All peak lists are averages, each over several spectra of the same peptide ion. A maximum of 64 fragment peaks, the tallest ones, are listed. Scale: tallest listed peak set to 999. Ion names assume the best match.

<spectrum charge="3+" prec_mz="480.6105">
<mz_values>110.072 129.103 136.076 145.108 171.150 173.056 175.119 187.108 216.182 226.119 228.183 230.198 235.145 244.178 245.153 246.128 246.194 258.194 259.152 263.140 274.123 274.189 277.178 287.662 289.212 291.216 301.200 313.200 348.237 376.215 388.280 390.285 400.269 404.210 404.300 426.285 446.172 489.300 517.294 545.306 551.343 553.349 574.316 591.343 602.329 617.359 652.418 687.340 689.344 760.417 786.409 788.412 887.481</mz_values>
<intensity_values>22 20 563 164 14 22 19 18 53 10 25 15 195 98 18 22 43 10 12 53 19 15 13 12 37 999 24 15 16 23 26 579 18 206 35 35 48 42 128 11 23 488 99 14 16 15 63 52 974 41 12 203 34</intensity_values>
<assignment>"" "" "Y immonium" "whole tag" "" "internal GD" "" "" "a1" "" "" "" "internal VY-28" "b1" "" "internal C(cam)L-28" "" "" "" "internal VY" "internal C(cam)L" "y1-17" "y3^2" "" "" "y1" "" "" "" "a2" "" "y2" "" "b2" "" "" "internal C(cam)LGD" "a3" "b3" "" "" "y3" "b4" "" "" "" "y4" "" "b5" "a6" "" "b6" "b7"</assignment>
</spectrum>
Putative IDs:
* (itraq4)-VC(cam)LGDVVYVK(itraq4) (firm, 99%)
Mods: an iTRAQ 4-plex tag on the N-terminus, carbamidomethylation on C2 and an iTRAQ 4-plex tag on K10
Calculated monoisotopic mass: 1438.8098 Da
Explained intensity: 90%
Order taken from the database: none

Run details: The sample material stems from Plasmodium falciparum. Fragmentation was carried out by HCD.